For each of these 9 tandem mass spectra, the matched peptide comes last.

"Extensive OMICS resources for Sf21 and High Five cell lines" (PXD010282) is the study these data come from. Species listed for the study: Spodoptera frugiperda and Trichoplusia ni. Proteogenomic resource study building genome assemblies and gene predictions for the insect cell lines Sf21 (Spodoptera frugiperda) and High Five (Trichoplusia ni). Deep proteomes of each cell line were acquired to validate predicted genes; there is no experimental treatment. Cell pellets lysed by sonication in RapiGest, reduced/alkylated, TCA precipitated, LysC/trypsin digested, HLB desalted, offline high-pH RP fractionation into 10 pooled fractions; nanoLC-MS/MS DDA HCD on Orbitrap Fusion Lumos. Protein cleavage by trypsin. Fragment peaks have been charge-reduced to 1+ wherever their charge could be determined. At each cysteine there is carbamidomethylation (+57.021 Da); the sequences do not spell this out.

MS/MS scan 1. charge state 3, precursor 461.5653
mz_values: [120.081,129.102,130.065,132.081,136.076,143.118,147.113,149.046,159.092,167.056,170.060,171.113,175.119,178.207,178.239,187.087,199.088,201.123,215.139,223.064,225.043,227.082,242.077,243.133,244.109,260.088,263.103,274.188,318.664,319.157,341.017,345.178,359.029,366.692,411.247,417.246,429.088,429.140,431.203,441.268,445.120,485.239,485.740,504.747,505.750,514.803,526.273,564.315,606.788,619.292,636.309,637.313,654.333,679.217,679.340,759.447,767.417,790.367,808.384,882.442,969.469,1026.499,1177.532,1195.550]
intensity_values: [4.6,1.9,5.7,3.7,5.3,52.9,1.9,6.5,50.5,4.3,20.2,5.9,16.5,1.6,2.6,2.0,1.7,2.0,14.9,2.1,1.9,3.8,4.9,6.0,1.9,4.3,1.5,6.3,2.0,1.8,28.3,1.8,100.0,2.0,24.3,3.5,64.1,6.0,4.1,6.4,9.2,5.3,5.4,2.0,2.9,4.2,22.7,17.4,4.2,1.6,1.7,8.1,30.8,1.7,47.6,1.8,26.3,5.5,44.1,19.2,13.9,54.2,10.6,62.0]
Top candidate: GIWGSDLQDHVR (confidence 0.99)
Molecular formula: C60H91N19O19
Peak assignments: 143.118 -> a2; 159.092 -> immonium W; 171.113 -> b2; 175.119 -> y1; 242.077 -> internal GSD-H2O; 244.109 -> internal WG; 260.088 -> internal GSD; 274.188 -> y2; 318.664 -> y5-H2O²⁺; 319.157 -> y5-NH3²⁺; 411.247 -> y3; 485.239 -> y8²⁺; 485.740 -> y8²⁺ isotope; 504.747 -> y9-H2O²⁺; 526.273 -> y4; 606.788 -> y10²⁺; 654.333 -> y5; 767.417 -> y6; 882.442 -> y7; 969.469 -> y8; 1026.499 -> y9; 1195.550 -> y10-NH3

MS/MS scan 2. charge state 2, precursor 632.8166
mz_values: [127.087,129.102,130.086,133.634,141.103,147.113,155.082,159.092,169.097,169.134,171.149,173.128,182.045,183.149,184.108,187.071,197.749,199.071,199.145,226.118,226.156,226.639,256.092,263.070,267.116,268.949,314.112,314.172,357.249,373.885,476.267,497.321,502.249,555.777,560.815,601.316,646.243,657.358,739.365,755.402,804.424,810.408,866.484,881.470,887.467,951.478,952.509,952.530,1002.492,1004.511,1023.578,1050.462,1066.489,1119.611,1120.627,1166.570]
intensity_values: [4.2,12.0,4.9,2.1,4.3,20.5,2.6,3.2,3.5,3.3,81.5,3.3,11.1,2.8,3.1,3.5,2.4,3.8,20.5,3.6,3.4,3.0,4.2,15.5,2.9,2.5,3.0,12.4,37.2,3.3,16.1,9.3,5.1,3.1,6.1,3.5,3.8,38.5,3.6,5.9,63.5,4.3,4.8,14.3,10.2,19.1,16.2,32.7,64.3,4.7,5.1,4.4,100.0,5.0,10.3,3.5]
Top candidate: VVDM(+15.99)FGNEPIK (confidence 0.99)
Molecular formula: C56H89N13O18S
Peak assignments: 129.102 -> y1-H2O; 130.086 -> y1-NH3; 147.113 -> y1; 171.149 -> a2; 199.145 -> b2; 263.070 -> internal DM(+15.99); 314.172 -> b3; 357.249 -> y3; 657.358 -> y6; 804.424 -> y7; 887.467 -> y8-CH4SO; 1002.492 -> y9-CH4SO; 1066.489 -> y9

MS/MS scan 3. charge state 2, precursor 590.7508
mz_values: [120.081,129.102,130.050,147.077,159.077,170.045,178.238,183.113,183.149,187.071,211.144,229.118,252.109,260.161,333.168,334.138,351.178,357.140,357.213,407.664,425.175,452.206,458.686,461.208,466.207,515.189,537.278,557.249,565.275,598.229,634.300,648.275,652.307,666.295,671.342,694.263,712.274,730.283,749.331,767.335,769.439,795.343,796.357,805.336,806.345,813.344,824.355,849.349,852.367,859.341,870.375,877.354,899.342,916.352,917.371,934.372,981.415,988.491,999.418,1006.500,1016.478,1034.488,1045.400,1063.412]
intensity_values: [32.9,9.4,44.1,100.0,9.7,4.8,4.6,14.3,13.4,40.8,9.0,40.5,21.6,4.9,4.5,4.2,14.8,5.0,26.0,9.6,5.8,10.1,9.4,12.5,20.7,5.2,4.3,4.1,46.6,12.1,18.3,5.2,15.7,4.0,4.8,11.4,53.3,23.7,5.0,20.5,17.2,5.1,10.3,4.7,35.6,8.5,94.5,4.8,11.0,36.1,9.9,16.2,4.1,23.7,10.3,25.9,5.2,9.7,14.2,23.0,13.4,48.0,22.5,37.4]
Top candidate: ETM(+15.99)HTNFGEV (confidence 0.99)
Molecular formula: C49H73N13O19S
Peak assignments: 120.081 -> immonium F; 229.118 -> y2-H2O; 334.138 -> internal FGE; 458.686 -> b8-H2O²⁺; 515.189 -> b4; 598.229 -> b5-H2O; 712.274 -> b6-H2O; 730.283 -> b6; 859.341 -> b7-H2O; 870.375 -> b8-CH4SO; 877.354 -> b7; 916.352 -> b8-H2O; 934.372 -> b8; 999.418 -> b9-CH4SO; 1045.400 -> b9-H2O; 1063.412 -> b9

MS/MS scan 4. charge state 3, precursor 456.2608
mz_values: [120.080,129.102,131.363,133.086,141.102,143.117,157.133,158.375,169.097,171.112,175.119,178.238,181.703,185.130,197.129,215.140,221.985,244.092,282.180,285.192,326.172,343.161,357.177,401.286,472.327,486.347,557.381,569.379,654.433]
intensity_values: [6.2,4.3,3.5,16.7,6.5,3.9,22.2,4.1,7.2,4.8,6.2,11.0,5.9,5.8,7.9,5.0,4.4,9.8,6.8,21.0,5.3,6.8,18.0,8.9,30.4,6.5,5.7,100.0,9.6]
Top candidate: ALDAGLDAAPALLR (confidence 0.90)
Molecular formula: C60H103N17O19
Peak assignments: 141.102 -> internal AP-CO; 143.117 -> internal GL-CO; 157.133 -> a2; 169.097 -> internal AP; 171.112 -> internal GL; 175.119 -> y1; 185.130 -> b2; 244.092 -> internal DAG; 282.180 -> internal PAL; 285.192 -> y5²⁺; 357.177 -> internal LDAG; 401.286 -> y3; 472.327 -> y4; 569.379 -> y5

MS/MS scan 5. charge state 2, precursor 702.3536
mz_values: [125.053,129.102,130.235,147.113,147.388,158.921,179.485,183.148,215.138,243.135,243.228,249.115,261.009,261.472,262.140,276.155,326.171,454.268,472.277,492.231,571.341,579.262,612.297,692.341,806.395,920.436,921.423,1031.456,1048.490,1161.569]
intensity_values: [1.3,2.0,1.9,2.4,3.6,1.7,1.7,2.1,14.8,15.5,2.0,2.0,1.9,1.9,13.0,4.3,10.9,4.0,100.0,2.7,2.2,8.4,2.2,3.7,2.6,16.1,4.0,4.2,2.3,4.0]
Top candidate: LELQNNLSTDEK (confidence 0.99)
Molecular formula: C58H98N16O24
Peak assignments: 129.102 -> y1-H2O; 147.113 -> y1; 215.138 -> a2; 243.135 -> b2; 276.155 -> y2; 492.231 -> y4; 579.262 -> y5; 692.341 -> y6; 806.395 -> y7; 920.436 -> y8; 1031.456 -> y9-NH3; 1048.490 -> y9; 1161.569 -> y10

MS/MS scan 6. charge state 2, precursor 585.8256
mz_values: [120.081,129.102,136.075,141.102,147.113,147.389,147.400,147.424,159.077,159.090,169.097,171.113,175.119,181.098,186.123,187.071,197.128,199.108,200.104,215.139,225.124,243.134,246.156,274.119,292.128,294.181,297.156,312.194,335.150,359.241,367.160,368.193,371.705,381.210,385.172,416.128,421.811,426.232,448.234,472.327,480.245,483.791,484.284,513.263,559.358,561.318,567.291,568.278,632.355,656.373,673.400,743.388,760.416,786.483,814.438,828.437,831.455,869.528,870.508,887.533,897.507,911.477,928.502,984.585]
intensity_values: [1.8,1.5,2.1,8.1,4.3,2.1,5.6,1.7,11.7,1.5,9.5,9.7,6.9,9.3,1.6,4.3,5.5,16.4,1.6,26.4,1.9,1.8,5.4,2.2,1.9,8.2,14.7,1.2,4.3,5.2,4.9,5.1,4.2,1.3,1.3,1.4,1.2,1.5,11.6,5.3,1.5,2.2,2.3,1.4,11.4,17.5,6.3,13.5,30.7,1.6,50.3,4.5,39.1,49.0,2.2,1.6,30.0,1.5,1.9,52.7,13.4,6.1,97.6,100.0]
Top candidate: DAPTINSLIAR (confidence 0.99)
Molecular formula: C50H87N15O17
Peak assignments: 141.102 -> internal AP-CO; 159.077 -> a2; 169.097 -> internal AP; 171.113 -> internal PT-CO; 175.119 -> y1; 181.098 -> internal PT-H2O; 187.071 -> b2; 197.128 -> internal TI-H2O; 199.108 -> internal PT; 215.139 -> internal TI; 246.156 -> y2; 294.181 -> internal PTI-H2O; 312.194 -> internal PTI; 359.241 -> y3; 367.160 -> b4-H2O; 385.172 -> b4; 426.232 -> internal PTIN; 472.327 -> y4; 480.245 -> b5-H2O; 483.791 -> y9-H2O²⁺; 484.284 -> y9-NH3²⁺; 513.263 -> internal PTINS; 559.358 -> y5; 656.373 -> y6-NH3; 673.400 -> y6; 786.483 -> y7; 869.528 -> y8-H2O; 870.508 -> y8-NH3; 887.533 -> y8; 984.585 -> y9

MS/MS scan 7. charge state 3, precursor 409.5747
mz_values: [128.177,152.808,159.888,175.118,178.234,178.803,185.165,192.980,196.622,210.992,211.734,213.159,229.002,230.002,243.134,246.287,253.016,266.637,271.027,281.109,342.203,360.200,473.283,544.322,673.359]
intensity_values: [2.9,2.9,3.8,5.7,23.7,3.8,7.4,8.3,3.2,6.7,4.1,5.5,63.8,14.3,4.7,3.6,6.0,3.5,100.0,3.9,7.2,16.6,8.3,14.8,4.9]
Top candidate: VLELVEALNAR (confidence 0.99)
Molecular formula: C54H95N15O17
Peak assignments: 175.118 -> y1; 185.165 -> a2; 213.159 -> b2; 342.203 -> b3; 360.200 -> y3; 473.283 -> y4; 544.322 -> y5; 673.359 -> y6

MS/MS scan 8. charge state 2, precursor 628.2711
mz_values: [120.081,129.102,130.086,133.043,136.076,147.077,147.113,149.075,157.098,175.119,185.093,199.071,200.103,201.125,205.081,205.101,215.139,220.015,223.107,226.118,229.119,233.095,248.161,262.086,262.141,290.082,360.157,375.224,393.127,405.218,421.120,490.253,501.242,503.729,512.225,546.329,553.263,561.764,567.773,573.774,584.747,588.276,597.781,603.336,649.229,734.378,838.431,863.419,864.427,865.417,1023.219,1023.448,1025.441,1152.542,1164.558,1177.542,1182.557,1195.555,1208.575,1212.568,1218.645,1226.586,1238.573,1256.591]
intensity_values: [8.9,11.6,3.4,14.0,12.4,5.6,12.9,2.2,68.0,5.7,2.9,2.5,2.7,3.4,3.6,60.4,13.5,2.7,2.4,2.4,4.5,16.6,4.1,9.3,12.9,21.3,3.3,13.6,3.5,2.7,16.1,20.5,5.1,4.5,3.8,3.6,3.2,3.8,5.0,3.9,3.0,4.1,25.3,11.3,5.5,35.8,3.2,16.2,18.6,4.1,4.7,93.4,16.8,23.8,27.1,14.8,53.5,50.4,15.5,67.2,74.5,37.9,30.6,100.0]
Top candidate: TMCEMLDLDK (confidence 0.99)
Molecular formula: C50H86N12O19S3
Peak assignments: 129.102 -> y1-H2O; 130.086 -> y1-NH3; 133.043 -> immonium C(cam); 147.113 -> y1; 205.101 -> a2; 233.095 -> b2; 262.141 -> y2; 360.157 -> internal MLD; 375.224 -> y3; 393.127 -> b3; 421.120 -> internal MCE; 490.253 -> y4; 512.225 -> y8²⁺; 603.336 -> y5; 734.378 -> y6; 863.419 -> y7; 1023.448 -> y8

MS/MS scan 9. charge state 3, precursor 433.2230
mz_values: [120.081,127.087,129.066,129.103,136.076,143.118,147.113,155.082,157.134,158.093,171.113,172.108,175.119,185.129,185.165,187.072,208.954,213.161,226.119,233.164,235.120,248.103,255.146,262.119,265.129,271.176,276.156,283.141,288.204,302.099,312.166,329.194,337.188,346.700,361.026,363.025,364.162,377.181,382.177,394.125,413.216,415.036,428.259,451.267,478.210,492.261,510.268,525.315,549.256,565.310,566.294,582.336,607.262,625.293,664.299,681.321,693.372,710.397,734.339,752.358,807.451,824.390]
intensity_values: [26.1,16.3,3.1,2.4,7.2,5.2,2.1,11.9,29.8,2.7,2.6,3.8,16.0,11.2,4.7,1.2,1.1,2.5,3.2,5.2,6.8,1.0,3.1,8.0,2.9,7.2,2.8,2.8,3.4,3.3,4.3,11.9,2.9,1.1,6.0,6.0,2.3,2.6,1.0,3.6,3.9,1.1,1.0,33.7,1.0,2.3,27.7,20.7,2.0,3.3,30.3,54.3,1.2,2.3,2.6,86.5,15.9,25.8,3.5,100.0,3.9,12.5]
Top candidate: GGFIVAGADPHEK (confidence 0.90)
Molecular formula: C58H88N16O18
Peak assignments: 120.081 -> immonium F; 129.103 -> y1-H2O; 147.113 -> y1; 262.119 -> b3; 276.156 -> y2; 377.181 -> y7²⁺; 413.216 -> y3; 492.261 -> y4-H2O; 510.268 -> y4; 625.293 -> y5; 824.390 -> y8